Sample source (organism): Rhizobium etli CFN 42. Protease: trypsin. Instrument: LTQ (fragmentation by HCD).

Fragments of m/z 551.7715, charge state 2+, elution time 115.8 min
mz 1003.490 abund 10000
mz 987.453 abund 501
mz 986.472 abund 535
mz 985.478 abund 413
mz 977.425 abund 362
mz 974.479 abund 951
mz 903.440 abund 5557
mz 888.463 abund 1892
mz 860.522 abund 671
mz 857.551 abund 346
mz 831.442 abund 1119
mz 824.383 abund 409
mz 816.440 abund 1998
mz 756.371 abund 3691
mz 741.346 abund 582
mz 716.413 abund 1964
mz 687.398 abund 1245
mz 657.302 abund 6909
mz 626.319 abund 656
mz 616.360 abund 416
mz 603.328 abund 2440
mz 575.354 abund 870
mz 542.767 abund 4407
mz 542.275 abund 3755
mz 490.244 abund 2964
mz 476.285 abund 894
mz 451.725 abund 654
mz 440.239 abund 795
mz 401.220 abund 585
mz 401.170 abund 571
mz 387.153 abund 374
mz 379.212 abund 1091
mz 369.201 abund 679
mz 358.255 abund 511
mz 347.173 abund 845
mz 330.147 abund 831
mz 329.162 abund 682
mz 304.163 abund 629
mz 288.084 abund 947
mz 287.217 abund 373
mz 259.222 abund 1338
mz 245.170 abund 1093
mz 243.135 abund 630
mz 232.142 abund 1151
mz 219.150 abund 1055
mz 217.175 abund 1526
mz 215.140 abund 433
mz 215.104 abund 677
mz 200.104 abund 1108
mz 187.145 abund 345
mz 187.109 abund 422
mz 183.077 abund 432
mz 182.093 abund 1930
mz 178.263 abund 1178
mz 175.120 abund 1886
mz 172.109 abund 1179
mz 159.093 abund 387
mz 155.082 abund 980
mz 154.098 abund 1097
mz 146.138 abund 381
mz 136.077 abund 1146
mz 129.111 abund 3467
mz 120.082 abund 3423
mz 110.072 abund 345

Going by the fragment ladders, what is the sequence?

For the precursor at m/z 551.7715 in charge state 2+, the neutral mass is 1101.528 Da.

With water plus a proton (19.018) as the starting point, the y ladder from the C-terminus reads:
y1 175.120: +156.102 = R
y2 232.142: +57.022 = G
y3 379.212: +147.070 = F
y4 542.275: +163.063 = Y
y5 657.302: +115.027 = D
y6 756.371: +99.069 = V
y7 903.440: +147.069 = F
y8 974.479: +71.039 = A
From: last y ion; to: whole peptide (MH+); difference: 128.06 = Q

For the b series, read from the N-terminus and start from a proton (1.007):
b2 200.104: +199.097 = a mass that would fit A + Q
b3 347.173: +147.069 = F

The matched sequence, QAFVDYFGR, has a theoretical mass of 1101.524 Da.

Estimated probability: 99%
Fragment assignments: 657.302 (y5+), 903.440 (y7+), 542.767 (parent-H2O++), 542.275 (y4+), 756.371 (y6+), 120.082 (imm. F), 182.093 (b2-H2O+), 175.120 (y1+), 172.109 (a2+), 232.142 (y2+), 136.077 (imm. Y), 200.104 (b2+), 379.212 (y3+), 974.479 (y8+), 347.173 (b3+), 330.147 (b3-NH3+), 329.162 (b3-H2O+), 215.104 (internal-VD), 183.077 (b2-NH3+), 187.109 (internal-VD-CO)